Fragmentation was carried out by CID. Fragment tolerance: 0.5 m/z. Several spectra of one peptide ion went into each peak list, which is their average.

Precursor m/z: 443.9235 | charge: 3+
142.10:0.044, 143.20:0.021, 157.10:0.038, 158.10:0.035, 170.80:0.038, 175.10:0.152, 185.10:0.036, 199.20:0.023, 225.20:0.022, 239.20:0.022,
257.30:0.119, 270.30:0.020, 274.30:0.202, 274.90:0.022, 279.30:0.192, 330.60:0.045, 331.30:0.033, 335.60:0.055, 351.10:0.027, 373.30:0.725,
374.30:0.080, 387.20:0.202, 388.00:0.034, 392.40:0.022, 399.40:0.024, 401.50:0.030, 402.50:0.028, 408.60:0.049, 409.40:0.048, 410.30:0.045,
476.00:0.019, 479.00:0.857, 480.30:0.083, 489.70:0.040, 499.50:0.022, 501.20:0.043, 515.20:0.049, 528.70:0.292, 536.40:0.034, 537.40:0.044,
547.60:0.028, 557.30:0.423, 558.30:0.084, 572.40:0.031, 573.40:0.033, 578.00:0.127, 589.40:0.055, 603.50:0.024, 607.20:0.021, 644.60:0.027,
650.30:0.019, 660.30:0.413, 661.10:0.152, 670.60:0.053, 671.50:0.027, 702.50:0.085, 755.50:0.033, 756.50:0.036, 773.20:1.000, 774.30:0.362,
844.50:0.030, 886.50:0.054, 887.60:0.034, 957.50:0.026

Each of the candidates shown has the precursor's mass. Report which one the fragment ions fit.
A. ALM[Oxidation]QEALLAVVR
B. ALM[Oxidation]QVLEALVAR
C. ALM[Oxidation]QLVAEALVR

Answer A: ALM[Oxidation]QEALLAVVR. b and y ions that find a matching peak: 15 for A, 4 for B and 6 for C.

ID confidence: near certain
Assigned peaks: 175.10: y1 +R; 274.30: y2 +V; 373.30: y3 +V; 557.30: y5 +LA; 279.30: y5++; 670.60: y6 +L; 573.40: y10++; 185.10: b2 +AL; 589.40: b5 +M[Oxidation]QE; 660.30: b6 +A; 773.20: b7 +L; 387.20: b7++; 886.50: b8 +L; 957.50: b9 +A; 479.00: b9++; 528.70: b10++ +V; 257.30: y2-NH3; 374.30: y3 13C; 558.30: y5 13C; 671.50: y6 13C; 774.30: b7 13C; 887.60: b8 13C